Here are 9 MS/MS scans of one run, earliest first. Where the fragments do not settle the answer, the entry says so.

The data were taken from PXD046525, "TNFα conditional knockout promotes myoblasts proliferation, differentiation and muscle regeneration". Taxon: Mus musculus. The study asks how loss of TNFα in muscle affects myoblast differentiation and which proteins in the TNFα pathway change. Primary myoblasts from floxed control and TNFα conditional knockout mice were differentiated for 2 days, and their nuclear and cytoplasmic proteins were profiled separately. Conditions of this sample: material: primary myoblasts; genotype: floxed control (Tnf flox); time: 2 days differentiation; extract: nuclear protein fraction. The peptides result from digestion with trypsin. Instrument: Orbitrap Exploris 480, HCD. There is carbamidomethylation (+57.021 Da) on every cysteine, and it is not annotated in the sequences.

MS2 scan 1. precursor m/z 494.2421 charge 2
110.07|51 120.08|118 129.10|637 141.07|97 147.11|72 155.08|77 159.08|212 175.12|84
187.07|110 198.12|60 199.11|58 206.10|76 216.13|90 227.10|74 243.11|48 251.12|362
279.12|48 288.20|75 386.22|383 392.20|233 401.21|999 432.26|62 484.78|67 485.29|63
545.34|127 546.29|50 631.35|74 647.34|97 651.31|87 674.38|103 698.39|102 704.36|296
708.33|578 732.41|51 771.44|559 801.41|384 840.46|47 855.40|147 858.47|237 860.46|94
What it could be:
1) GEPGTEEIR, secure, 99%
Matched peaks: 159.08 a2, 175.12 y1, 187.07 b2, 288.20 y2, 392.20 y7-H2O++, 401.21 y7++, 546.29 y4, 647.34 y5, 704.36 y6, 801.41 y7
Likely co-fragmented peptide: KSPEIISGR [z=2] - 216.13 b2, 432.26 y4, 545.34 y5, 674.38 y6, 771.44 y7, 858.47 y8

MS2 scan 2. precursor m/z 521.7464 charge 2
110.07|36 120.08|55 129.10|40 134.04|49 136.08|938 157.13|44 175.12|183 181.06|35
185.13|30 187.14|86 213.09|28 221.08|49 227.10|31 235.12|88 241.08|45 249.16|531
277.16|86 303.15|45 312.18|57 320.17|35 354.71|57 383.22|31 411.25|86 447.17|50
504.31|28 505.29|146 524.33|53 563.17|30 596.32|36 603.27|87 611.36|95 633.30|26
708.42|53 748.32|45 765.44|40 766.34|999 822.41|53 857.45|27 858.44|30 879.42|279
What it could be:
1) YLYRPESD, secure, 99%
Matched peaks: 134.04 y1, 136.08 imm. Y, 221.08 y2, 227.10 internal PE, 249.16 a2, 277.16 b2, 320.17 internal YR, 447.17 y4, 596.32 b4, 603.27 y5, 748.32 y6-H2O, 766.34 y6, 822.41 b6, 879.42 y7

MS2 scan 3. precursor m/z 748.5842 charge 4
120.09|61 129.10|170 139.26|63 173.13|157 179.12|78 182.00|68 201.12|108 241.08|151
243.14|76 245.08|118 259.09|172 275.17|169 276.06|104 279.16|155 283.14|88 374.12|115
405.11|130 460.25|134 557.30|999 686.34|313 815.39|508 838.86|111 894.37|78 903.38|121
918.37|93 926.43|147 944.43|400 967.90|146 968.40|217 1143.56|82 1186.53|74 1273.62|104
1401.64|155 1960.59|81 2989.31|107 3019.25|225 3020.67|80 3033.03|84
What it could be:
1) VTEGTIREEQEECDEELEEEPGQGAK, probable, 90%
Matched peaks: 129.10 y1-H2O, 173.13 a2, 201.12 b2, 241.08 internal EE-H2O, 243.14 internal EL, 245.08 internal DE, 259.09 internal EE, 275.17 y3, 276.06 internal CD, 279.16 y6++, 283.14 internal PGQ, 374.12 internal DEE, 405.11 internal ECD, 460.25 y5, 557.30 y6, 686.34 y7, 815.39 y8, 838.86 b14++, 894.37 b15-H2O++, 903.38 b15++, 926.43 y9-H2O, 944.43 y9, 967.90 b16++, 968.40 b16++ M+1, 1143.56 b10, 1401.64 b12

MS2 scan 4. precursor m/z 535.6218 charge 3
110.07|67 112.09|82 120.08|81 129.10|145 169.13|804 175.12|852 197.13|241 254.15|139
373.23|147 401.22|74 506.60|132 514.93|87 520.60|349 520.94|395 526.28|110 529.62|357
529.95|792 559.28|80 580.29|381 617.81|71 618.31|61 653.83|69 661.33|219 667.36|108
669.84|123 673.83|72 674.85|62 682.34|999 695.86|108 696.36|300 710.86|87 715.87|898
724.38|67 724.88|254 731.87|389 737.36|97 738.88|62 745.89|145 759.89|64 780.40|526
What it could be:
1) KPISTHTVDFAFNK, uncertain, 60%
Matched peaks: 110.07 imm. H, 120.08 imm. F, 129.10 y1-H2O, 529.62 parent-H2O+++, 529.95 parent-NH3+++, 738.88 y13++

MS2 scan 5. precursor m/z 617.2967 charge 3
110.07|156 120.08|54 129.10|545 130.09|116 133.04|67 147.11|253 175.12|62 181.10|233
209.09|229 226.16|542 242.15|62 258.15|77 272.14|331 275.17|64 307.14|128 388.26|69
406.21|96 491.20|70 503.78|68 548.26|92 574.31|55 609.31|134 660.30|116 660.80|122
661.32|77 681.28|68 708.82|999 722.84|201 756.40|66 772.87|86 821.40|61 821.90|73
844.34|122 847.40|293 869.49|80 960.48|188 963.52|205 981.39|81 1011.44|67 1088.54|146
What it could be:
1) [-17.0265]-QPPKPPQIHYCDVCK, secure, 99%
Matched peaks: 110.07 imm. H, 129.10 y1-H2O, 130.09 y1-NH3, 133.04 imm. C(cam), 147.11 y1, 181.10 a2, 209.09 b2, 226.16 internal PK, 242.15 internal QI, 307.14 y2, 406.21 y3, 491.20 y7++, 503.78 b9++, 660.30 y10++, 660.80 y10++ M+1, 681.28 y5, 708.82 y11++, 722.84 b12++, 756.40 b7, 772.87 y12++, 821.40 y13++, 821.90 y13++ M+1, 844.34 y6, 869.49 b8, 981.39 y7

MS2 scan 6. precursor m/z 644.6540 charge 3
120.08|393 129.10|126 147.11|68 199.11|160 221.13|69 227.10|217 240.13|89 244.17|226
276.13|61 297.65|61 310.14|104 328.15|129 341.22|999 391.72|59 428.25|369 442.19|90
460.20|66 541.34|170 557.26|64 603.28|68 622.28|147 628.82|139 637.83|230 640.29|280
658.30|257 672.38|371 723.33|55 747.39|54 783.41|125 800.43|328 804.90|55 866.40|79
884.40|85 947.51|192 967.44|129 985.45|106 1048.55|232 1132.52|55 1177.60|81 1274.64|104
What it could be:
1) EKDSPTPETFQMLSPPK, secure, 99%
Matched peaks: 120.08 imm. F, 129.10 y1-H2O, 147.11 y1, 199.11 internal PT, 227.10 internal PE, 240.13 b2-H2O, 244.17 y2, 276.13 internal FQ, 310.14 internal TPE-H2O, 328.15 internal TPE, 341.22 y3, 391.72 y7-H2O++, 428.25 y4, 442.19 b4-H2O, 460.20 b4, 541.34 y5, 557.26 b5, 603.28 internal PETFQ, 622.28 b11-NH3++, 628.82 y11-H2O++, 637.83 y11++, 640.29 b6-H2O, 658.30 b6, 672.38 y6, 783.41 y7-NH3, 800.43 y7, 866.40 b8-H2O, 884.40 b8, 947.51 y8, 967.44 b9-H2O, 985.45 b9, 1048.55 y9, 1132.52 b10, 1177.60 y10, 1274.64 y11

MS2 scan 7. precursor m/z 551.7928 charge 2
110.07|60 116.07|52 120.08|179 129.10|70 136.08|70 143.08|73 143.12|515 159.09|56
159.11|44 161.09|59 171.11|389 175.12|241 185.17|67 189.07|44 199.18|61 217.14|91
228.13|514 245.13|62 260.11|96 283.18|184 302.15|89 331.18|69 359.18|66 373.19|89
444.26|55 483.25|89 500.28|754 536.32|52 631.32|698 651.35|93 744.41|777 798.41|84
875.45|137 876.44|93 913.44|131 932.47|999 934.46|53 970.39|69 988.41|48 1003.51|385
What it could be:
1) VAGMLMPLDR, secure, 99%
Matched peaks: 143.12 a2, 171.11 b2, 175.12 y1, 189.07 internal GM, 217.14 internal ML-CO, 228.13 b3, 245.13 internal ML, 260.11 internal AGM, 302.15 internal GML, 331.18 a4, 359.18 b4, 373.19 internal AGML, 483.25 y4-NH3, 500.28 y4, 631.32 y5, 744.41 y6, 875.45 y7, 932.47 y8, 1003.51 y9
Likely co-fragmented peptide: STDFDTFLR [z=2] - 536.32 y4, 651.35 y5, 798.41 y6, 913.44 y7

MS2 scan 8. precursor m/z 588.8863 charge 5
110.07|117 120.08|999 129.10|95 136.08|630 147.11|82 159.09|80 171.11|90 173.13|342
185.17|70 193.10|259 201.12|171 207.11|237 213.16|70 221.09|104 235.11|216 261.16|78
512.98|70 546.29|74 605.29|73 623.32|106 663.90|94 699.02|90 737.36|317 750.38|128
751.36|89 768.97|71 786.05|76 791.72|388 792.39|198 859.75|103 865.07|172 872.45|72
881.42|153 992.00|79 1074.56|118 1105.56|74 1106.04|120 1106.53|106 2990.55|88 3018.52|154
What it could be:
1) FSLGYYDLDLRPCHETTVDIFHNK, probable, 90%
Matched peaks: 110.07 imm. H, 120.08 imm. F, 129.10 y1-H2O, 136.08 imm. Y, 147.11 y1, 171.11 internal LG, 173.13 internal SL-CO, 193.10 internal GY-CO, 201.12 internal SL, 207.11 a2, 221.09 internal GY, 235.11 b2, 261.16 y2, 699.02 y17+++, 737.36 y18+++, 791.72 y19+++, 865.07 y21+++, 872.45 y7, 1074.56 y9

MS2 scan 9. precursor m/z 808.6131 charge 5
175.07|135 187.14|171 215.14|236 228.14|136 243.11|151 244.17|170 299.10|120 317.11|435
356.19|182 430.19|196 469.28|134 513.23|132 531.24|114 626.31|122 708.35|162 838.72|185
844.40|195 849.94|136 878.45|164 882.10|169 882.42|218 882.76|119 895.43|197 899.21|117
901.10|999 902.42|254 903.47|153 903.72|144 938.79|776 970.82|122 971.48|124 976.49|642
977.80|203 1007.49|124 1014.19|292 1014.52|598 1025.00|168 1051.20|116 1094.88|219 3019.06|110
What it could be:
1) DSNLTLLNQLLLGLQQDLHHNQDASLHSSCTVQTPK, probable, 90%
Matched peaks: 175.07 a2, 187.14 internal LT-CO, 215.14 internal LT, 228.14 y4-H2O++, 243.11 internal NQ, 244.17 y2, 299.10 b3-H2O, 317.11 b3, 356.19 internal LNQ, 430.19 b4, 469.28 internal LLNQ, 513.23 b5-H2O, 531.24 b5, 626.31 b6-H2O, 708.35 y13++, 844.40 y22+++, 882.10 y23+++, 901.10 y24+++, 938.79 y25+++, 976.49 y26+++, 1007.49 y9, 1014.19 y27+++, 1014.52 y27+++ M+1, 1094.88 y29+++